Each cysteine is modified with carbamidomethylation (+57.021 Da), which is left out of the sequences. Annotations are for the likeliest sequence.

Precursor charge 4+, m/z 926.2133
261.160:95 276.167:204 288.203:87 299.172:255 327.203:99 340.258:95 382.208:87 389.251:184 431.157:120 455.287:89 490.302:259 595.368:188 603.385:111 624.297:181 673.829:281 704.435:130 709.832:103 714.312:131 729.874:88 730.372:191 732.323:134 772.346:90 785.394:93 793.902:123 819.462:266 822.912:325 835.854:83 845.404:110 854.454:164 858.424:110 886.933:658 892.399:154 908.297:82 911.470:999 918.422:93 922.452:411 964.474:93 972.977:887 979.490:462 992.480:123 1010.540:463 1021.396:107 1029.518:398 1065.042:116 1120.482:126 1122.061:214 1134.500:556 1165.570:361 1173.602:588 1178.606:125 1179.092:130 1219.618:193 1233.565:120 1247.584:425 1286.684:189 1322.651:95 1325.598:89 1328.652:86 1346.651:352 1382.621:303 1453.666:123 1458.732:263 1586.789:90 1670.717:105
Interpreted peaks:
288.203 y2
299.172 INA internal
327.203 VIN internal
340.258 b3
455.287 b4
595.368 y5
729.874 y14 2+
785.394 y15-NH3 2+
793.902 y15 2+
854.454 y8
858.424 y16 2+
886.933 y17 2+
911.470 y9
918.422 b8
922.452 y18 2+
972.977 y19 2+
1010.540 y10
1029.518 y20 2+
1065.042 y21 2+
1122.061 y22 2+
1134.500 b10
1173.602 y11
1178.606 y23 2+
1219.618 y24-NH3 2+
1247.584 b11
1286.684 y12
1328.652 b12-H2O
1346.651 b12
1458.732 y14
1586.789 y15
Match: LILDSSCETDIVINAITAGEQGDIYVGGSDGHIIR (confidence 0.99)
Mass error: -0.4 ppm | Matched intensity: 60% | Bond coverage: 22 of 34 | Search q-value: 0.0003 | Source protein: Uncharacterized protein (PSYICH_LOCUS9059, A0A9P0CU43) | Species: Psylliodes chrysocephalus | Measured neutral mass: 3700.824 Da

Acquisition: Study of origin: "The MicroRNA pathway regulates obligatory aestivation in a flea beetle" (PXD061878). Organism(s): Psylliodes chrysocephalus. Proteolysis was carried out with trypsin. The peptide ions were fragmented by HCD; the mass spectrometer was Q Exactive.